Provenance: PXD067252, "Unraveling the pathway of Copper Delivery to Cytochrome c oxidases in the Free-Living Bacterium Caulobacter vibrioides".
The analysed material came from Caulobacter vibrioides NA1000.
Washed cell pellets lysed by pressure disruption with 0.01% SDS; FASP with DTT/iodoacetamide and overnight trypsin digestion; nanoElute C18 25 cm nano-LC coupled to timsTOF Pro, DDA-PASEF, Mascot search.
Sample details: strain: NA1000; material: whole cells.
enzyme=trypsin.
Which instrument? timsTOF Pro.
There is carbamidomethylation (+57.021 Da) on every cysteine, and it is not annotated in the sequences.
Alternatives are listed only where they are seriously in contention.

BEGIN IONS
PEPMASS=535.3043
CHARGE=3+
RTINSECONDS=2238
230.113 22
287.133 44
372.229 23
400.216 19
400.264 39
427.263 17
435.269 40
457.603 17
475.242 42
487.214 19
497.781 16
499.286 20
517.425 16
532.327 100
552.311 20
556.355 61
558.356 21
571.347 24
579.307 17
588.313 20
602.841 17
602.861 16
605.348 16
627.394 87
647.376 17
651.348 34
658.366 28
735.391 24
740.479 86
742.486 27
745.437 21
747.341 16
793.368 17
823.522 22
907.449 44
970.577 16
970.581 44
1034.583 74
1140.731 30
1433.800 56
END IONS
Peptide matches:
#1 AVTQGIFM[Oxidation]LAGVKPR (99%)
Modified residues: oxidation on M8 | Monoisotopic mass: 1602.8916 Da | Precursor mass error: -0.3 ppm | Share of listed intensity explained: 45% | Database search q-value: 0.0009 | Source protein: NAD(P)H-quinone reductase (CCNA_00279, A0A0H3C375) | Location: 151-165 | Residues the ladder does not order: A1-V2, T3-Q4, G5-I6, F7-M8, G11-V12, K13-R15
Fragment ions: 400.264 is y3+, 556.355 is y5+, 627.394 is y6+, 740.479 is y7+, 1034.583 is y9+, 602.841 is y11++, 1433.800 is y13+, 400.216 is b4+, 970.581 is y9-CH4SO+, 552.311 is b6-H2O+, 658.366 is b13-NH3++, 287.133 is internal-TQG